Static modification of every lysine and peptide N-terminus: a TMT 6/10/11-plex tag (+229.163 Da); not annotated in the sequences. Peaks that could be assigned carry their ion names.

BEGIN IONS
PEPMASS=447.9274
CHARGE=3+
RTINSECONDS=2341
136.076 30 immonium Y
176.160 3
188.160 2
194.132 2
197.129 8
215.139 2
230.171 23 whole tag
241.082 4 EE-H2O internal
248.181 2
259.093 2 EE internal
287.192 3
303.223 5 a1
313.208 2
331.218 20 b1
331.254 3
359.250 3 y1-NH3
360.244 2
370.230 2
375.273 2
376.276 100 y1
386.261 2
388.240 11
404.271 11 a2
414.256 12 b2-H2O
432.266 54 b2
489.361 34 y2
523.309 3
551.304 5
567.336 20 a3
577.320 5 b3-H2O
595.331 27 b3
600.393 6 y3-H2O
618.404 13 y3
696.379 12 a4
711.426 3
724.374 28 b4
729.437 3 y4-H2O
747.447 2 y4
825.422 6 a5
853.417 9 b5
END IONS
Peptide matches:
* TTYEEIK, very strong
PTMs: only the fixed ones; Molecular formula: C55[13C]8H102N10[15N]2O19; Theoretical neutral mass: 1340.7593 Da; Precursor error: +0.8 ppm; Cleavages seen: 6 of 6; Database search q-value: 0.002; Protein: Cofilin/actin-depolymerizing factor homolog (tsr, P45594); Location: 13-19; Organism: Drosophila melanogaster; Observed mass: 1340.760 Da; Order taken from the database: none

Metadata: In terms of species, the sample is from Drosophila melanogaster. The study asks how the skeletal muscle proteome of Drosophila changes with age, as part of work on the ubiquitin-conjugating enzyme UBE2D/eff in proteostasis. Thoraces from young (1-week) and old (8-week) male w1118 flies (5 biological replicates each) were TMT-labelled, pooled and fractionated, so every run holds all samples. Proteins were cut into peptides with trypsin. The measurements used Orbitrap Fusion as the mass spectrometer and HCD for fragmentation.